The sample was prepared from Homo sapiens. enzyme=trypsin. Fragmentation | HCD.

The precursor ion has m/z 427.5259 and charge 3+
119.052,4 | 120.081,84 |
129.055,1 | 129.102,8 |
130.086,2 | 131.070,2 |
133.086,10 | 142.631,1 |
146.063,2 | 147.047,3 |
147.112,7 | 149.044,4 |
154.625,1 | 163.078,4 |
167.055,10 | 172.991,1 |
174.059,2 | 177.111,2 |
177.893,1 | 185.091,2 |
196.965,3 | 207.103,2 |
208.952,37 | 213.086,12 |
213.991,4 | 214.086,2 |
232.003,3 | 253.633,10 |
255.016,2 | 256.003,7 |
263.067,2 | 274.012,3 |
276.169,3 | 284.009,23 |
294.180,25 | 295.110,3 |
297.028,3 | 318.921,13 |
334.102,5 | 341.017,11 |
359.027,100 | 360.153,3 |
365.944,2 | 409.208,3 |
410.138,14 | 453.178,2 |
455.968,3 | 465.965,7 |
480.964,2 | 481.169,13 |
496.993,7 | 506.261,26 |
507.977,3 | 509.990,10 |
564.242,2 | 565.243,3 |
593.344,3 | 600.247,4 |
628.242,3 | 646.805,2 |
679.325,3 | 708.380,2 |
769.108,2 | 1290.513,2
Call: FM[Oxidation]DAFFPDFK
Probability: 0.99
Modified residues: oxidation on M2
Molecular formula: C63H81N11O16S
Calculated monoisotopic mass: 1279.5583 Da
Mass error: -1.9 ppm
Protein match: Thioredoxin domain-containing protein 3 (NME8, Q8N427)
Position in protein: 299-308
Residues the ladder does not order: F1-M2
Peak annotations:
119.052,4 <?> | 120.081,84 <Imm-F> |
129.055,1 <?> | 129.102,8 <y1-H2O> |
130.086,2 <y1-NH3> | 131.070,2 <?> |
133.086,10 <?> | 142.631,1 <?> |
146.063,2 <?> | 147.047,3 <?> |
147.112,7 <y1> | 149.044,4 <?> |
154.625,1 <?> | 163.078,4 <?> |
167.055,10 <?> | 172.991,1 <?> |
174.059,2 <?> | 177.111,2 <?> |
177.893,1 <?> | 185.091,2 <?> |
196.965,3 <?> | 207.103,2 <?> |
208.952,37 <?> | 213.086,12 <?> |
213.991,4 <?> | 214.086,2 <?> |
232.003,3 <?> | 253.633,10 <y4^2> |
255.016,2 <?> | 256.003,7 <?> |
263.067,2 <?> | 274.012,3 <?> |
276.169,3 <y2-H2O> | 284.009,23 <?> |
294.180,25 <y2> | 295.110,3 <b2> |
297.028,3 <?> | 318.921,13 <?> |
334.102,5 <?> | 341.017,11 <?> |
359.027,100 <?> | 360.153,3 <internal FPD> |
365.944,2 <?> | 409.208,3 <y3> |
410.138,14 <b3> | 453.178,2 <a4> |
455.968,3 <?> | 465.965,7 <?> |
480.964,2 <?> | 481.169,13 <b4> |
496.993,7 <?> | 506.261,26 <y4> |
507.977,3 <?> | 509.990,10 <?> |
564.242,2 <b5-CH4SO> | 565.243,3 <?> |
593.344,3 <?> | 600.247,4 <a5> |
628.242,3 <b5> | 646.805,2 <?> |
679.325,3 <?> | 708.380,2 <?> |
769.108,2 <?> | 1290.513,2 <?>